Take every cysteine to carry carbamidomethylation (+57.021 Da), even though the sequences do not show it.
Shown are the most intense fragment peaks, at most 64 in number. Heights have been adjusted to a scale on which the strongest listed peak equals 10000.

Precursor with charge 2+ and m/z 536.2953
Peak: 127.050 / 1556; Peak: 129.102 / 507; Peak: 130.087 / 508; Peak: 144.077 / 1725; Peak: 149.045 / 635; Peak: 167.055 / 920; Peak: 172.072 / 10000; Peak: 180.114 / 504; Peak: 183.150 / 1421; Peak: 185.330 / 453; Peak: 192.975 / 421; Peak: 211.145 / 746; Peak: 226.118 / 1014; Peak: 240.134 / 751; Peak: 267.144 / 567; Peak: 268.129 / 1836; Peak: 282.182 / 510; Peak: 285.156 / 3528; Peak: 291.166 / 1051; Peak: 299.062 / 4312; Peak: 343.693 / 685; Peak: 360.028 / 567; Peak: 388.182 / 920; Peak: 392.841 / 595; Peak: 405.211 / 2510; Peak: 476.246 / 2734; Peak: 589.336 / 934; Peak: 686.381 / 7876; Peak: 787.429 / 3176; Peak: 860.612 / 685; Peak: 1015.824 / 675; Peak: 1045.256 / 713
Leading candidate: NGITPLANGSK (confidence 0.99)
Formula: C45H78N14O16
Monoisotopic mass: 1070.5720 Da
Error: +3.8 ppm
Share of listed intensity explained: 75%
Backbone bonds with an ion: 7 of 10
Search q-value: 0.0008
Source protein: Uncharacterized protein (HMPREF9195_01512, A0AA87NTU1)
Ions assigned: 129.102 y1-H2O, 130.087 y1-NH3, 144.077 a2, 172.072 b2, 183.150 internal PL-CO, 211.145 internal PL, 267.144 b3-H2O, 268.129 b3-NH3, 282.182 internal PLA, 285.156 b3, 291.166 y3, 343.693 y7++, 388.182 y4-NH3, 405.211 y4, 476.246 y5, 589.336 y6, 686.381 y7, 787.429 y8

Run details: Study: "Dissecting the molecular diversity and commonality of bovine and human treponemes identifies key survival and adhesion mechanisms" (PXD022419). Sample details: material: cell pellet. Peptides were produced with trypsin as the protease. The measurements were made on Q Exactive.